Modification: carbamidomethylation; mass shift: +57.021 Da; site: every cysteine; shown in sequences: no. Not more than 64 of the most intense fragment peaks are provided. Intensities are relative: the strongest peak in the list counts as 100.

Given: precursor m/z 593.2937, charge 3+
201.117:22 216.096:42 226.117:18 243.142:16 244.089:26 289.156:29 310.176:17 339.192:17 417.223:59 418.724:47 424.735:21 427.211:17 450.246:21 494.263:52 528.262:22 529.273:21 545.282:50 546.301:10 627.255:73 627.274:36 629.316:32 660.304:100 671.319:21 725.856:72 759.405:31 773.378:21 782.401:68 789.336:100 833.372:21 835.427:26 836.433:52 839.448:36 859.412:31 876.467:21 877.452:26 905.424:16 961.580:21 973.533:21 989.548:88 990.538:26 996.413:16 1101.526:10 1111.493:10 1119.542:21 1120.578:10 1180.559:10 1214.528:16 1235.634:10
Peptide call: TNIIRDYLEDQQGGR (very strong, 99%)
Elemental formula: C74H120N24O27 | Calculated mass: 1776.8755 Da | Matched intensity: 34% | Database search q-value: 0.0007 | Residues whose order the peaks leave open: T1-N2, I3-Y7, G13-R15
Annotation: 789.336 = y7, 660.304 = y6, 989.548 = b8, 417.223 = y4, 545.282 = y5, 216.096 = b2, 289.156 = y3, 528.262 = y5-NH3, 773.378 = y13-NH3^2, 876.467 = b7

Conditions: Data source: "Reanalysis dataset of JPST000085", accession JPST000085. Source species: Homo sapiens. Deep single-shot proteome profiling of a human induced pluripotent stem cell line using a two-meter monolithic silica C18 capillary column without prefractionation. There are no experimental groups; runs appear to be repeated analyses of three samples. Cleaved with trypsin. The peptides were measured on TripleTOF 5600.